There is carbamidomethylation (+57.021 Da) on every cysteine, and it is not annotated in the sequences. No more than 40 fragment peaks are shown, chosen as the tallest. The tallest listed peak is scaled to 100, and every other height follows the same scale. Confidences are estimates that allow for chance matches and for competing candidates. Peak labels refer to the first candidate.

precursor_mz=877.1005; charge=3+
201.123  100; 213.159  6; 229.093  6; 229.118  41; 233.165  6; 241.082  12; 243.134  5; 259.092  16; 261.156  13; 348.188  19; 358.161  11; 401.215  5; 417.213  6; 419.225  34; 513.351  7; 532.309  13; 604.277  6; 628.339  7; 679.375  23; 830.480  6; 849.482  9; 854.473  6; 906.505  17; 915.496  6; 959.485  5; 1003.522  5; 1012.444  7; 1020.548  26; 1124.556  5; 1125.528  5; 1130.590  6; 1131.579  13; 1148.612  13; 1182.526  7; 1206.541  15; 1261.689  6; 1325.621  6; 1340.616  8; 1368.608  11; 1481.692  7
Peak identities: 261.156 [y2+] | 348.188 [y3+] | 419.225 [y4+] | 532.309 [y5+] | 679.375 [y6+] | 849.482 [y8+] | 906.505 [y9+] | 1020.548 [y10+] | 1148.612 [y11+] | 1261.689 [y12+] | 229.118 [b2+] | 358.161 [b3+] | 1182.526 [b11+] | 1368.608 [b12+] | 1481.692 [b13+] | 401.215 [y4-H2O+] | 1003.522 [y10-NH3+] | 1130.590 [y11-H2O+] | 1131.579 [y11-NH3+] | 201.123 [a2+] | 1340.616 [a12+] | 229.093 [int NGG] | 241.082 [int EE-H2O] | 243.134 [int LE] | 259.092 [int EE]
Proposed sequence: DLEEETGLHTGWIQNGGLFIASNK
ID confidence: 99%
PTMs: none
Cleavages seen: 13 of 23
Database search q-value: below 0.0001
Protein: Sarcosine dehydrogenase, mitochondrial (sardh, A0A8C4NZ72)
Residues: 133-156
Protein's organism: Dicentrarchus labrax
Order not shown by the fragments: D1-L2, E4-G11, G17-L18, N23-K24

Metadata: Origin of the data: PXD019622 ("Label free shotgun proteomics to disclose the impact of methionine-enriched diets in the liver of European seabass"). The biological source of the sample is Dicentrarchus labrax. Conditions of this sample: material: liver; time: 85 days of feeding. The protease here was trypsin. Run on Q Exactive.